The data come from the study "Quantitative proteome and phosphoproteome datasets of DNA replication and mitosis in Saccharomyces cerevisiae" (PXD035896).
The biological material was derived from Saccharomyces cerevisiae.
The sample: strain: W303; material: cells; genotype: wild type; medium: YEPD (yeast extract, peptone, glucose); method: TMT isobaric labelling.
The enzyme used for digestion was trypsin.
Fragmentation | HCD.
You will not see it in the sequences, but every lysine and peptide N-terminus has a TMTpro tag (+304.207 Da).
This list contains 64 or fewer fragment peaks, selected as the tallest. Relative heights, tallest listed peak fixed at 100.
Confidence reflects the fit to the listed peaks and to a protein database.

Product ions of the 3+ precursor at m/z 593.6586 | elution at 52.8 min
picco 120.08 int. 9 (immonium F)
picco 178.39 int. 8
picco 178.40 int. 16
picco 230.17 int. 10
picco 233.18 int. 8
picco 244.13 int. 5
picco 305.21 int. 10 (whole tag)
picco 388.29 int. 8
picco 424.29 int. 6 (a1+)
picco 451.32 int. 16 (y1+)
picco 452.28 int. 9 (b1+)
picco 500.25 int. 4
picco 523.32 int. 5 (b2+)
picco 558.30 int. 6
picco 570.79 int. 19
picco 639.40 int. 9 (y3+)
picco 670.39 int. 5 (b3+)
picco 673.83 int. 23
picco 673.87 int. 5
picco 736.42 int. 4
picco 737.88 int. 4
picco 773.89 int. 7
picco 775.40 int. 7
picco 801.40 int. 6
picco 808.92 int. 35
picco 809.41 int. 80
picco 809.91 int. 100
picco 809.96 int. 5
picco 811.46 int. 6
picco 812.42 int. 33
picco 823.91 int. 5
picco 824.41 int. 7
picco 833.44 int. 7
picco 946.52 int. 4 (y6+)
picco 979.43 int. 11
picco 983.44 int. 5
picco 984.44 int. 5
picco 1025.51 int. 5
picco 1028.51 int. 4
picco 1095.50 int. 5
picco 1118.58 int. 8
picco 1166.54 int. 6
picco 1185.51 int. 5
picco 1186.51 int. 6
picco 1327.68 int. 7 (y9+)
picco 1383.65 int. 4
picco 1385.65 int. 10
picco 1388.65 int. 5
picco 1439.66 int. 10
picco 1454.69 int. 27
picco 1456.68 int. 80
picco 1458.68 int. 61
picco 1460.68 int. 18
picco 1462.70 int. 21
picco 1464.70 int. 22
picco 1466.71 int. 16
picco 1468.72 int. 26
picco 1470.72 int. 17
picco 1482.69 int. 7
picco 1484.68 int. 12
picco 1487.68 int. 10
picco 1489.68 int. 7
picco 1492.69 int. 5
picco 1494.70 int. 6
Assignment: FAFYLGDTSK with a sodium ion in place of a proton (+21.982 Da) (unlocalised), probability 40%